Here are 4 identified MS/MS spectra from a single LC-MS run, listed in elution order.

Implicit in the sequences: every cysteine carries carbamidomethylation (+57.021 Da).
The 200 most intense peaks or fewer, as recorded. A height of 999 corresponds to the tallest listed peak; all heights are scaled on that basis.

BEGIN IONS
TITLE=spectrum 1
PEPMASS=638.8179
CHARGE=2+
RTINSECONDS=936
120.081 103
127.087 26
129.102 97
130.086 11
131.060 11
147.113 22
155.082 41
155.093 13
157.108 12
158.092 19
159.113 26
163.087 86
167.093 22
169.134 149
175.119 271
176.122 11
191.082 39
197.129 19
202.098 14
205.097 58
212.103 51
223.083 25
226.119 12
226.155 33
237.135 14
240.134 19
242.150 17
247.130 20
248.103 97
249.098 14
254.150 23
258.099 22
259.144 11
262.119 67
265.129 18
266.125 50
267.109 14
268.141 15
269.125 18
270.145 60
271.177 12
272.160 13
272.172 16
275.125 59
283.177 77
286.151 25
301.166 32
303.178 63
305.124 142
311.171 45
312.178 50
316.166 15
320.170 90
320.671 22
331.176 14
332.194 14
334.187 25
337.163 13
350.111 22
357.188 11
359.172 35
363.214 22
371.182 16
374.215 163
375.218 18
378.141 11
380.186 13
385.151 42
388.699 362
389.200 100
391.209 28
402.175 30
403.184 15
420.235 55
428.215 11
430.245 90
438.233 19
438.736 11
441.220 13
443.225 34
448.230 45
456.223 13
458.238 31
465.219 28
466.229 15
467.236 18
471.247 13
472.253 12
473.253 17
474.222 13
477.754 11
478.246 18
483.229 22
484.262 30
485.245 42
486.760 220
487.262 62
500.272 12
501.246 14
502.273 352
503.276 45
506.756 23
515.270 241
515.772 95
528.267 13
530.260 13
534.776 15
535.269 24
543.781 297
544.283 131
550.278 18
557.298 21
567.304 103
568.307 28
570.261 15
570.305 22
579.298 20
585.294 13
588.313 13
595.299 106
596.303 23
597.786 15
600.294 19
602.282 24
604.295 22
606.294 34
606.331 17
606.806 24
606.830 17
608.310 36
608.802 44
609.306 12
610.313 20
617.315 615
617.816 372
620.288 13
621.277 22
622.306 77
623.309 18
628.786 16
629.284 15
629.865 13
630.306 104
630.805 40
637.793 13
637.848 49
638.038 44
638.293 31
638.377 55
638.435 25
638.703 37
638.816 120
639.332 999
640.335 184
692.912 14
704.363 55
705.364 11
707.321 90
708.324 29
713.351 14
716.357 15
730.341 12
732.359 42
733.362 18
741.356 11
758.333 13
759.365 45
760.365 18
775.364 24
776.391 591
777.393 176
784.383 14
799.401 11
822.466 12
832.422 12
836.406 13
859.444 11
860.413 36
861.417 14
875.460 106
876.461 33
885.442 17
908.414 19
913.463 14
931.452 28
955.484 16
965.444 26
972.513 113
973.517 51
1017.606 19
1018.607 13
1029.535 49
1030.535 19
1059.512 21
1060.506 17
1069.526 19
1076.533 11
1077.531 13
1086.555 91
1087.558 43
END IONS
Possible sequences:
- [Carbamyl]-FGGPVHHQAQR [0.99]
Modifications: carbamylation on the N-terminus
Chemical formula: C55H81N21O15
Theoretical neutral mass: 1275.6221 Da
Precursor mass error: -0.7 ppm
Peak labels:
mz,ion
120.081,immonium F
127.087,internal GP-CO
155.082,internal GP
157.108,y1-H2O
158.092,y1-NH3
163.087,a1
169.134,internal PV-CO
175.119,y1
176.122,y1 M+1
191.082,b1
197.129,internal PV
212.103,internal GGP
237.135,internal VH
247.130,internal HH-CO
248.103,b2
254.150,internal GPV
266.125,internal HQ
275.125,internal HH
286.151,y2-NH3
303.178,y2
305.124,b3
311.171,internal GGPV
320.170,y5++
320.671,y5++ M+1
334.187,internal PVH
337.163,internal HQA
357.188,y3-NH3
374.215,y3
375.218,y3 M+1
380.186,y6-NH3++
388.699,y6++
389.200,y6++ M+1
391.209,internal GPVH
402.175,b4
403.184,internal HHQ
438.233,y7++
438.736,y7++ M+1
465.219,internal HQAQ
471.247,internal PVHH
473.253,a5
474.222,internal HHQA
478.246,y8-NH3++
484.262,y4-H2O
485.245,y4-NH3
486.760,y8++
487.262,y8++ M+1
501.246,b5
502.273,y4
503.276,y4 M+1
506.756,y9-NH3++
515.270,y9++
515.772,y9++ M+1
535.269,y10-NH3++
543.781,y10++
544.283,y10++ M+1
620.288,b6-H2O
622.306,y5-NH3
623.309,y5-NH3 M+1
630.306,p-NH3++
630.805,p-NH3++ M+1
638.816,p++
759.365,y6-NH3
760.365,y6-NH3 M+1
775.364,b7
776.391,y6
777.393,y6 M+1
875.460,y7
876.461,y7 M+1
955.484,y8-NH3
972.513,y8
973.517,y8 M+1
1029.535,y9
1030.535,y9 M+1
1069.526,y10-NH3
1086.555,y10
1087.558,y10 M+1

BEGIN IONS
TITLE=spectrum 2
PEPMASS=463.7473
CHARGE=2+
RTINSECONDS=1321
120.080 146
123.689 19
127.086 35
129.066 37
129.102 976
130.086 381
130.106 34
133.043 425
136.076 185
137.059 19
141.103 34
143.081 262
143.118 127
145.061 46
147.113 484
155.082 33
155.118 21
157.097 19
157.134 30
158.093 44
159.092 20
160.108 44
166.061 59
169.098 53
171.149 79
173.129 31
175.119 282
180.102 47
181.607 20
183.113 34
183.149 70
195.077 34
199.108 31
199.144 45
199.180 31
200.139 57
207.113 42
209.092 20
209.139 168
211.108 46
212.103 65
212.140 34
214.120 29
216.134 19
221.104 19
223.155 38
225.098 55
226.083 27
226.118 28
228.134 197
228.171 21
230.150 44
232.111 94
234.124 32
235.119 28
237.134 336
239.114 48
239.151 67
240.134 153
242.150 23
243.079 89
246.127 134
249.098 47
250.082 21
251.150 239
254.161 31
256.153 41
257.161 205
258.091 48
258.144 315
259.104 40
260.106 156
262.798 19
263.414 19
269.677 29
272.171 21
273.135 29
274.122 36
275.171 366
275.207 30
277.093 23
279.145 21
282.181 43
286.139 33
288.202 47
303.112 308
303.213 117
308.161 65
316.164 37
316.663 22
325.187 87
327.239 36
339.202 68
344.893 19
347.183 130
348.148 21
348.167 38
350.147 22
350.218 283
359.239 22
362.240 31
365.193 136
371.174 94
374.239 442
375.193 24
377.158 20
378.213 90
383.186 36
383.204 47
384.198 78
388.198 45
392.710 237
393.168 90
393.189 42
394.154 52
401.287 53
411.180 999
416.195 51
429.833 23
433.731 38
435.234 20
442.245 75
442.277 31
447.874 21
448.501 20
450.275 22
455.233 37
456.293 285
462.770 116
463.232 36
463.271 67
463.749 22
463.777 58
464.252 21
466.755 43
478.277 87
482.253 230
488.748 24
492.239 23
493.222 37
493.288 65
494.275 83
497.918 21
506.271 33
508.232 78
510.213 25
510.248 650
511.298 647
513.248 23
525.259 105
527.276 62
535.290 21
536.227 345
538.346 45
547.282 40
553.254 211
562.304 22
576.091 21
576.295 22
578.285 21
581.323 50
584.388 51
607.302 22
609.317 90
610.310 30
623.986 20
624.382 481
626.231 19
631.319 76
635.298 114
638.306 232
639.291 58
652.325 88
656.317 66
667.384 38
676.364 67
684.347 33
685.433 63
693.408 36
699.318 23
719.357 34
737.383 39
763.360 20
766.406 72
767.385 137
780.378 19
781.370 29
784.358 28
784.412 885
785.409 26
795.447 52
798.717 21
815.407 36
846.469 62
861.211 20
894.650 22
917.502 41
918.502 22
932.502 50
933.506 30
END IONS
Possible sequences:
- [Carbamyl]-VCLHVQK [0.99]
Modifications: carbamylation on the N-terminus
Chemical formula: C39H67N13O11S
Theoretical neutral mass: 925.4804 Da
Precursor mass error: -0.3 ppm
Peak labels:
mz,ion
129.102,y1-H2O
130.086,y1-NH3
130.106,y1-H2O M+1
133.043,immonium C(cam)
143.081,b1
147.113,y1
256.153,y4++
257.161,y2-H2O
258.144,y2-NH3
275.171,y2
303.112,b2
350.218,internal LHV
365.193,internal HVQ
374.239,y3
384.198,y6-NH3++
388.198,a3
392.710,y6++
411.180,internal CLH
416.195,b3
455.233,p-NH3++
463.749,p++
464.252,p++ M+1
478.277,internal LHVQ
493.288,y4-H2O
494.275,y4-NH3
510.248,internal CLHV
511.298,y4
525.259,a4
553.254,b4
624.382,y5
652.325,b5
763.360,b6-NH3
767.385,y6-NH3
780.378,b6
784.412,y6
785.409,y6 M+1

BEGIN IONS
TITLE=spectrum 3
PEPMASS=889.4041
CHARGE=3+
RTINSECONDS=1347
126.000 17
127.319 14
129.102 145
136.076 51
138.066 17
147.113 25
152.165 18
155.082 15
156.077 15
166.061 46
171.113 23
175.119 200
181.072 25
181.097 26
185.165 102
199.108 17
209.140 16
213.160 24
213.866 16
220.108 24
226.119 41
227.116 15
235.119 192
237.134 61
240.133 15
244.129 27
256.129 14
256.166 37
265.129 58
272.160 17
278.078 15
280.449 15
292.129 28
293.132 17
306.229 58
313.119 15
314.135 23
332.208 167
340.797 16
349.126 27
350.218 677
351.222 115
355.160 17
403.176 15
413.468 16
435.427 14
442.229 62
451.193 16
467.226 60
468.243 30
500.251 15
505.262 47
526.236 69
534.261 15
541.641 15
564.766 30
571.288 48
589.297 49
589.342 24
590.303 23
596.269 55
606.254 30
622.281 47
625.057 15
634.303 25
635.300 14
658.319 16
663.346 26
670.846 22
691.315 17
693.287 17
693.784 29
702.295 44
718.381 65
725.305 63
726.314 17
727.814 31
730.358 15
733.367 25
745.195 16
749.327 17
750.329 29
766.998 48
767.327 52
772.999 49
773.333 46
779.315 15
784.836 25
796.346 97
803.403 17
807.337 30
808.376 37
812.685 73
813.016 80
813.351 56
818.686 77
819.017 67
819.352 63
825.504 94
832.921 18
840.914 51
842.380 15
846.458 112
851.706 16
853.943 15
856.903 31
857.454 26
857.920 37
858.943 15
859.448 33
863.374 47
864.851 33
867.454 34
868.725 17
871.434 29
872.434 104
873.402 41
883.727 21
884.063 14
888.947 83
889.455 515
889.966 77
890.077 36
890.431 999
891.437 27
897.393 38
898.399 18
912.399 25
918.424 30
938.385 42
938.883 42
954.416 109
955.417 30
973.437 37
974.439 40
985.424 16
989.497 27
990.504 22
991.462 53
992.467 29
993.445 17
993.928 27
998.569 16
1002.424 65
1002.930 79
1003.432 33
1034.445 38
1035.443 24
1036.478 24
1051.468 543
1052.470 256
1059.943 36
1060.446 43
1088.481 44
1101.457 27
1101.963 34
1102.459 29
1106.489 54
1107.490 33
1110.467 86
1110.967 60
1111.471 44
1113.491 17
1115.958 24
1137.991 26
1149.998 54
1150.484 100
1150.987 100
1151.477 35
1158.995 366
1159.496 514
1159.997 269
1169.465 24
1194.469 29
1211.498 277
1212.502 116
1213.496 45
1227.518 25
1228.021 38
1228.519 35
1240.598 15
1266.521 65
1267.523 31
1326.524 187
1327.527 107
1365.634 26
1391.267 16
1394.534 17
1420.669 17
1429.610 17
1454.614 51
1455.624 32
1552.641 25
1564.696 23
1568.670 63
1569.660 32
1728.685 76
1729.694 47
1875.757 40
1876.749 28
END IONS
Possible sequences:
- LVHPTDKFCNKDCPGTAEEYER [0.99]
Modifications: only the fixed ones
Chemical formula: C113H172N32O39S2
Theoretical neutral mass: 2665.1901 Da
Precursor mass error: +0.1 ppm
Peak labels:
mz,ion
136.076,immonium Y
155.082,internal PG
171.113,internal PT-CO
175.119,y1
181.097,internal PT-H2O
185.165,a2
199.108,internal PT
209.140,internal VH-CO
213.160,b2
235.119,internal HP
237.134,internal VH
244.129,internal DK
256.129,internal PGT
314.135,internal PTD
332.208,b3-H2O
350.218,b3
351.222,b3 M+1
403.176,internal CNK
442.229,internal PTDK
451.193,internal HPTD
467.226,y3
526.236,y9++
589.297,internal PTDKF
590.303,internal PTDKF M+1
596.269,y4
606.254,y10++
663.346,b6
670.846,b11++
725.305,y5
726.314,y5 M+1
727.814,y12++
749.327,internal PTDKFC
772.999,y19+++
773.333,y19+++ M+1
779.315,y6-NH3
784.836,y13++
796.346,y6
808.376,b13++
818.686,y20+++
819.017,y20+++ M+1
819.352,y20+++ M+2
851.706,y21+++
856.903,b14++
864.851,y14++
883.727,p-NH3+++
884.063,p-NH3+++ M+1
897.393,y7
898.399,y7 M+1
938.385,y15++
938.883,y15++ M+1
954.416,y8
955.417,y8 M+1
993.928,y16-NH3++
1002.424,y16++
1002.930,y16++ M+1
1003.432,y16++ M+2
1034.445,y9-NH3
1035.443,y9-NH3 M+1
1051.468,y9
1052.470,y9 M+1
1059.943,y17++
1060.446,y17++ M+1
1101.457,y18-H2O++
1101.963,y18-H2O++ M+1
1102.459,y18-H2O++ M+2
1110.467,y18++
1110.967,y18++ M+1
1111.471,y18++ M+2
1149.998,y19-H2O++
1150.484,y19-NH3++
1150.987,y19-NH3++ M+1
1158.995,y19++
1159.496,y19++ M+1
1159.997,y19++ M+2
1194.469,y10-NH3
1211.498,y10
1212.502,y10 M+1
1213.496,y10 M+2
1227.518,y20++
1228.021,y20++ M+1
1228.519,y20++ M+2
1326.524,y11
1327.527,y11 M+1
1454.614,y12
1455.624,y12 M+1
1568.670,y13
1728.685,y14
1729.694,y14 M+1
1875.757,y15
1876.749,y15 M+1

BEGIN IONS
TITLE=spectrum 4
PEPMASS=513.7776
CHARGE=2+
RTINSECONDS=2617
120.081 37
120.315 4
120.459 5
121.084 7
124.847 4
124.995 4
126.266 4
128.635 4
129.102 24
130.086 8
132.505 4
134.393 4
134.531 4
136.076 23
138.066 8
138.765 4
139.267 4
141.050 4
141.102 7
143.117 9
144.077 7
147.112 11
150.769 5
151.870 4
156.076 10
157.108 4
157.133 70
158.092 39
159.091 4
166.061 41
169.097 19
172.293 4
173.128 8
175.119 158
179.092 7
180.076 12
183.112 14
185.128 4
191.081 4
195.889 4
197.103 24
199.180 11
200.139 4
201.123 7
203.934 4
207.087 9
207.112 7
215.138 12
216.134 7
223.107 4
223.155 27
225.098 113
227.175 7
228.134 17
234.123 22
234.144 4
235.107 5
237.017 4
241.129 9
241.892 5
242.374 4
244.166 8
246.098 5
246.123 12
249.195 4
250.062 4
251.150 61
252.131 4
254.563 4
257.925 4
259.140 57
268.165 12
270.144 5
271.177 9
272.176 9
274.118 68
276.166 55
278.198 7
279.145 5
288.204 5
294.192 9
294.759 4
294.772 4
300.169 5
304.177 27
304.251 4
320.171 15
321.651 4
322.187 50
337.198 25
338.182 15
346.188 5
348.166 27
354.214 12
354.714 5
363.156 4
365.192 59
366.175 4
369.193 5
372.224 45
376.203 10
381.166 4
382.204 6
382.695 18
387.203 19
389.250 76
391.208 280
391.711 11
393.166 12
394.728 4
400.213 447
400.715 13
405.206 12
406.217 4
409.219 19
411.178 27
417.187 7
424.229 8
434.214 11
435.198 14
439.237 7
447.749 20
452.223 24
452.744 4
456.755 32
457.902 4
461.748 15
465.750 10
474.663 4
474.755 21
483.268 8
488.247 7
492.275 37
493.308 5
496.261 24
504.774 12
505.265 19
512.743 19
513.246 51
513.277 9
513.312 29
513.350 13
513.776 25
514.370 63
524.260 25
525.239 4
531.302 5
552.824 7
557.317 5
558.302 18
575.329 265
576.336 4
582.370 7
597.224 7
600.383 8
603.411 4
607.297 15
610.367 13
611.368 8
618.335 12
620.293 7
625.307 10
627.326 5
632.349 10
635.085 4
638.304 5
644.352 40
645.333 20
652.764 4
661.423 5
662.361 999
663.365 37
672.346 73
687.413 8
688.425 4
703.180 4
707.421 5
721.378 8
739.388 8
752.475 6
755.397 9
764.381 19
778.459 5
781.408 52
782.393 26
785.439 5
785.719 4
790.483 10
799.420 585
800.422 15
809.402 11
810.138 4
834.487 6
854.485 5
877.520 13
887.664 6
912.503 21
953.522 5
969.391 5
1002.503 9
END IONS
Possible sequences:
- [Carbamyl]-AIHSWLTR [0.99]
Modifications: carbamylation on the N-terminus
Chemical formula: C46H71N15O12
Theoretical neutral mass: 1025.5407 Da
Precursor mass error: -0.0 ppm
Peak labels:
mz,ion
157.108,y1-H2O
158.092,y1-NH3
159.091,immonium W
175.119,y1
197.103,internal HS-CO
200.139,a2
207.087,internal HS-H2O
215.138,internal LT
223.155,internal IH-CO
225.098,internal HS
228.134,b2
246.123,internal SW-CO
251.150,internal IH
259.140,y2-NH3
272.176,internal WL-CO
274.118,internal SW
276.166,y2
300.169,internal WL
320.171,internal IHS-H2O
337.198,a3
338.182,internal IHS
365.192,b3
369.193,internal SWL-H2O
372.224,y3-NH3
387.203,internal SWL
389.250,y3
391.208,y6-H2O++
391.711,y6-H2O++ M+1
393.166,internal HSW-H2O
400.213,y6++
400.715,y6++ M+1
411.178,internal HSW
424.229,a4
434.214,b4-H2O
447.749,y7-H2O++
452.223,b4
456.755,y7++
488.247,internal SWLT
504.774,p-H2O++
505.265,p-NH3++
513.776,p++
524.260,internal IHSW
557.317,y4-H2O
558.302,y4-NH3
575.329,y4
576.336,y4 M+1
620.293,b5-H2O
638.304,b5
644.352,y5-H2O
645.333,y5-NH3
662.361,y5
663.365,y5 M+1
781.408,y6-H2O
782.393,y6-NH3
799.420,y6
800.422,y6 M+1
912.503,y7

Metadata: Organism: Homo sapiens. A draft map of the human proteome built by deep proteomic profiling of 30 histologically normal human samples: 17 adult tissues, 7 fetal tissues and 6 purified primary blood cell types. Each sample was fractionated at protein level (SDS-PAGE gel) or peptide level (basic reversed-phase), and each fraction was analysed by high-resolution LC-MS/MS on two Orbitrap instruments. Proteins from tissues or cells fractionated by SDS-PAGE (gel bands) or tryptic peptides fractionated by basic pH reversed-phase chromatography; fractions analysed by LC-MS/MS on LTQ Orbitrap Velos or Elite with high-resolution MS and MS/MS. Sample details: clinical group: histologically normal; time: adult; material: natural killer cells; extract: basic reversed-phase peptide fractionation; method: basic reversed-phase fractionation, LTQ Orbitrap Elite; fraction: 26. Protease used: trypsin. Fragmentation by HCD.